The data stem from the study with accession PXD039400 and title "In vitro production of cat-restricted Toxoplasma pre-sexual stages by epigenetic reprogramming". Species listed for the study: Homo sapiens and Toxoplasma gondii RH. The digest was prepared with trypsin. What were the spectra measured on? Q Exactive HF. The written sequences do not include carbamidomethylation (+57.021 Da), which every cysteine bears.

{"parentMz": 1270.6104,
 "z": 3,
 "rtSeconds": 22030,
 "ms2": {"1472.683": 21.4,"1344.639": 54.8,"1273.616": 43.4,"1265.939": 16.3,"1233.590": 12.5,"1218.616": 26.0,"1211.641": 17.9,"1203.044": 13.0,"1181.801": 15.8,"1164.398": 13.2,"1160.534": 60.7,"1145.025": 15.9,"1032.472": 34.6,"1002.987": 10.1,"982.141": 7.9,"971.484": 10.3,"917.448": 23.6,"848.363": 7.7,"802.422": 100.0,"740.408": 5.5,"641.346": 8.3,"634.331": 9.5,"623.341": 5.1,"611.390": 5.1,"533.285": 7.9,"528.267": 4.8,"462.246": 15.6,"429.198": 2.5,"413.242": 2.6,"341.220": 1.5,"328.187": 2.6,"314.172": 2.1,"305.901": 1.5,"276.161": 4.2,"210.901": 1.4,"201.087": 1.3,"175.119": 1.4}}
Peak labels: y1+ 175.119; y3+ 462.246; y4+ 533.285; y5+ 634.331; y7+ 802.422; y8+ 917.448; y9+ 1032.472; y10+ 1160.534; y11+ 1273.616; y22++ 1233.590; b2+ 201.087; b3+ 314.172; b4+ 413.242; b5+ 528.267; b6+ 641.346; b12+ 1344.639; b6-H2O+ 623.341; internal-LVD 328.187; internal-LVQ 341.220
Peptide candidates: {"EALVDLVQSEEMTAAQFAEFQQALQDDPATAWTR": 0.99}
Modifications: none; Formula: C166H253N43O58S; Calculated monoisotopic mass: 3808.7890 Da; Matched intensity: 67%; Bonds covered: 15 of 33; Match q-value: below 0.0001; Order not shown by the fragments: E1-A2, V7-M12, T13-A23, P28-A29, W32-T33